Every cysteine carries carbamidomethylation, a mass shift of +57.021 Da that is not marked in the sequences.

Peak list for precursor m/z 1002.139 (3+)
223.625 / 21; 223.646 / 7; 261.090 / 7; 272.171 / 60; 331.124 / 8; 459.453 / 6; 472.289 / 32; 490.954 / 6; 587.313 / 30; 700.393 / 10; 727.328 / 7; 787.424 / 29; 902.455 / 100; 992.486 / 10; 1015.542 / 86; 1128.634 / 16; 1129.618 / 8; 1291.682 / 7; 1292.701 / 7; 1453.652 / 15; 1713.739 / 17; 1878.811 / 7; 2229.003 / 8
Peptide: VAIDDHINNMSNEMEYLLDSIDSIPR
Est. probability: 90%
Not ruled out: none
PTMs: none
Molecular formula: C127H202N34O46S2
Calculated monoisotopic mass: 3003.3954 Da
Share of listed intensity explained: 86%
Source protein: Uncharacterized protein (NVIE_001800, A0A060HFJ9)
Organism: Nitrososphaera viennensis
Order taken from the database: V1-N9, M10-E13, M14-E15, S23-I24, P25-R26
Assigned peaks: int(EM) (261.09) | y2 (272.17) | int(SNE) (331.12) | y4 (472.29) | y5 (587.31) | y6 (700.39) | b13^2 (727.33) | y7 (787.42) | y8 (902.46) | b9 (992.49) | y9 (1015.54) | y10 (1128.63) | y11 (1291.68) | b13 (1453.65) | b15 (1713.74)

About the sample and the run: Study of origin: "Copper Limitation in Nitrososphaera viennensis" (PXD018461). The sample derives from Nitrososphaera viennensis EN76. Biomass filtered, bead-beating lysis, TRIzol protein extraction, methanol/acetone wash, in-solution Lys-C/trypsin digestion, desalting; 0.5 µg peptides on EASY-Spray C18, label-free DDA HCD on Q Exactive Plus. Recorded for this sample: strain: EN76; material: cells; treatment: copper limitation (TETA chelator); time: 13 days; extract: TRIzol protein extract. Proteins were digested with trypsin. Instrument for these spectra: Q Exactive Plus. Note that fragments of known charge are reported as if singly charged.